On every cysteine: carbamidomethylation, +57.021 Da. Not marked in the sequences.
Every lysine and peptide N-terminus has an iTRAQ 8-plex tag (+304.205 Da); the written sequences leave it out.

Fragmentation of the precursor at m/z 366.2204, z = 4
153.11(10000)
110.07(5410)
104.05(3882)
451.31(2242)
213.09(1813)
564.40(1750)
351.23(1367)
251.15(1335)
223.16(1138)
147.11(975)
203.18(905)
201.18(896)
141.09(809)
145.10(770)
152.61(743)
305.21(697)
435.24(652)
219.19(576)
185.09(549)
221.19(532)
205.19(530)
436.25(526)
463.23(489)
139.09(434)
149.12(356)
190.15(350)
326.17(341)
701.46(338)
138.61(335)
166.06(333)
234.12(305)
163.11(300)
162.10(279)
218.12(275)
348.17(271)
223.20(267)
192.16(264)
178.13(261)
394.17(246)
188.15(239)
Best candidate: MPDLHLK
Assignment confidence: fairly high, 95%
Other possibilities: none
PTMs: only the fixed ones | Chemical formula: C52[13C]14H112N16[15N]2O16S | Monoisotopic mass: 1460.8635 Da | Precursor mass error: -7.5 ppm | Cleavages seen: 4 of 6 | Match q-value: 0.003 | Protein: AHNAK nucleoprotein (AHNAK, A0A452EQJ4) | Organism: Capra hircus | Observed mass: 1460.852 Da
Identified fragments:
104.05 imm. M
110.07 imm. H
305.21 cleaved tag
326.17 int. PDL
351.23 y3^2
436.25 b1
451.31 y1
564.40 y2
701.46 y3

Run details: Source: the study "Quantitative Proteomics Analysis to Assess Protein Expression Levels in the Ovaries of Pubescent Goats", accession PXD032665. Sample from Capra hircus. Digestion: trypsin. Instrument: Q Exactive HF.